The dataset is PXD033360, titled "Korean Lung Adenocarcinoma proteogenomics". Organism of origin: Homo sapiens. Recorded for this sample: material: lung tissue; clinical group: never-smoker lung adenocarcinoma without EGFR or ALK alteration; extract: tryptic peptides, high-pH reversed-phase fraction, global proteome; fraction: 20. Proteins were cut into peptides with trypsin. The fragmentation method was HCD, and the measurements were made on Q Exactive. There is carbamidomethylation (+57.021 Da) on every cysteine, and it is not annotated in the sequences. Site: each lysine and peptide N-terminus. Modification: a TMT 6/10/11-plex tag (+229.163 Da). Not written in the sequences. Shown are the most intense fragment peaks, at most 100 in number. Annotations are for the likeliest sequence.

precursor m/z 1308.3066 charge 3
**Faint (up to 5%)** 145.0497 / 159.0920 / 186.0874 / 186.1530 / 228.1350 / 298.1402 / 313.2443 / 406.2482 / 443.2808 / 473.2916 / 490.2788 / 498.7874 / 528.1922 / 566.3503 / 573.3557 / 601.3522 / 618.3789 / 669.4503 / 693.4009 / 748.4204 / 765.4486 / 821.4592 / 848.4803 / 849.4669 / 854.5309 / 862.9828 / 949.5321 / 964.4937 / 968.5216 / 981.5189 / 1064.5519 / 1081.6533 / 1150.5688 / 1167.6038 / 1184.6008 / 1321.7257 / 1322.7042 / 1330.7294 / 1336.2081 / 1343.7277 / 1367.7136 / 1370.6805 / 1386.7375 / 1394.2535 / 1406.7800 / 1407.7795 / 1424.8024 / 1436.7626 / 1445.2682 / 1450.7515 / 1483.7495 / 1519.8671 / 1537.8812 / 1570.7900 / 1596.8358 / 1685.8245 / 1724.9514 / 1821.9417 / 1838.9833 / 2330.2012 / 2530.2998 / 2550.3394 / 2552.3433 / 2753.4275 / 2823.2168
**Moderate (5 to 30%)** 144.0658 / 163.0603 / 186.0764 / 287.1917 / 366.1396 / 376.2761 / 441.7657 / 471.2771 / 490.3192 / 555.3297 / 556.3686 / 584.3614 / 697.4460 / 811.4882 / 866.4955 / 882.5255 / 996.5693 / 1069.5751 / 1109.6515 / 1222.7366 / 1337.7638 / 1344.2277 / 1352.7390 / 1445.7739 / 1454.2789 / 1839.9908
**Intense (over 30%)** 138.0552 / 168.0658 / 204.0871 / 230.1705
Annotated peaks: 376.28 -> y1, 490.32 -> y2, 618.38 -> y3, 765.45 -> y4, 866.50 -> y5, 981.52 -> y6, 1167.60 -> y7, 1367.71 -> y9, 287.19 -> b1, 471.28 -> b3, 584.36 -> b4, 697.45 -> b5, 811.49 -> b6, 882.53 -> b7, 996.57 -> b8, 1109.65 -> b9, 1222.74 -> b10, 1337.76 -> b11, 1424.80 -> b12, 1537.88 -> b13, 1838.98 -> b15, 473.29 -> y2-NH3, 601.35 -> y3-NH3, 748.42 -> y4-NH3, 848.48 -> y5-H2O, 849.47 -> y5-NH3, 964.49 -> y6-NH3, 1150.57 -> y7-NH3, 566.35 -> b4-H2O, 1406.78 -> b12-H2O, 1407.78 -> b12-NH3, 1519.87 -> b13-H2O, 443.28 -> a3, 556.37 -> a4, 669.45 -> a5, 854.53 -> a7, 1081.65 -> a9, 138.06 -> ox HexNAc fragment, 144.07 -> ox HexNAc fragment, 168.07 -> ox HexNAc-2H2O, 186.08 -> ox HexNAc-H2O, 204.09 -> ox HexNAc, 366.14 -> ox HexHexNAc, 528.19 -> ox Hex2HexNAc, 1352.74 -> Y0++, 1454.28 -> Y1++, 186.09 -> int NA, 228.14 -> int LN, 159.09 -> imm W, 230.17 -> cleaved tag, 1839.99 -> b15 isotope
Match: GPSLLNANLLDSLWDTFQN(HexNAc2Hex5)K via the M+2 peak, 90%
PTMs: an N-glycan of composition HexNAc2Hex5 on N19; Calculated mass: 3919.8866 Da; Matched intensity: 79%; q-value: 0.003; Neutral mass: 3921.898 Da (M+2 peak)